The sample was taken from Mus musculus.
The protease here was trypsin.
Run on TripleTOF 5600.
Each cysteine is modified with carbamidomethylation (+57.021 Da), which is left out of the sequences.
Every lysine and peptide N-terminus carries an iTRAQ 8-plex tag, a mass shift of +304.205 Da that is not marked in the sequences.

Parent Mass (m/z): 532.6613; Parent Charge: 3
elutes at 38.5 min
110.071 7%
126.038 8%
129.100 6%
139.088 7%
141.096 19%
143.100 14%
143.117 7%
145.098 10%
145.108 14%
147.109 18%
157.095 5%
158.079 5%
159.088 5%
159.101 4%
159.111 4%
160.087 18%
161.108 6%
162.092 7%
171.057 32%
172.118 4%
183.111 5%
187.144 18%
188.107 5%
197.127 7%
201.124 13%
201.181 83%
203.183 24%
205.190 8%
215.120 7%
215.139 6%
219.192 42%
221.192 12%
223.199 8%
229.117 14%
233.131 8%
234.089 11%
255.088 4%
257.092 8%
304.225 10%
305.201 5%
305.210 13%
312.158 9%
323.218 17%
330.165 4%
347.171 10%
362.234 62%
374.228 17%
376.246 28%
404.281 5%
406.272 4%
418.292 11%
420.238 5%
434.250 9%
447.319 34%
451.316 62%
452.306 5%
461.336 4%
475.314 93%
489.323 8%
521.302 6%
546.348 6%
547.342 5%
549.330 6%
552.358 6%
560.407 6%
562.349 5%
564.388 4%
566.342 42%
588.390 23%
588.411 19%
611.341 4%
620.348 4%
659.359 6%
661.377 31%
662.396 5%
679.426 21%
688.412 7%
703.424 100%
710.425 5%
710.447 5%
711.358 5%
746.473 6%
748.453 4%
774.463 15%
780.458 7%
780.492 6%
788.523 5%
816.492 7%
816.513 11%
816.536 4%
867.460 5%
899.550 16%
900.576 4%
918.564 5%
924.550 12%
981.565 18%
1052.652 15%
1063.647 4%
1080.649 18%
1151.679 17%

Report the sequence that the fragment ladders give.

Precursor m/z = 532.6613, charge = 3+, neutral mass = 1594.962 Da.

In the y series, reading runs from the C-terminus and begins at water plus a proton (19.018):
y1 451.316: +432.298 = K(+304.21)
y2 566.342: +115.026 = D
y3 679.426: +113.084 = L/I
MH+ exceeds the last y ion by 916.54, corresponding to an unresolved gap

The b series is read from the N-terminus and starts from a proton (1.007):
b1 362.234: +361.227 = G with the terminal +304.21
b2 475.314: +113.080 = L/I
b3 588.411: +113.097 = L/I
b4 703.424: +115.013 = D
b5 816.513: +113.089 = L/I

b 816.513 plus y 679.426 differs from the neutral mass plus two protons by 101.04 = T

The matched peptide reads GLIDLTLDK and has a calculated mass of 1594.976 Da. Caveat: nothing in these steps tells L from I.

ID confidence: firm
Fragment matches:
703.42  b(4)
475.31  b(2)
362.23  b(1)
451.32  y(1)
566.34  y(2)
447.32  a(2)
679.43  y(3)
588.41  b(3)
899.55  b(6)-H2O
305.21  cleaved tag
816.51  b(5)
560.41  a(3)
662.40  y(3)-NH3
330.17  internal-DLT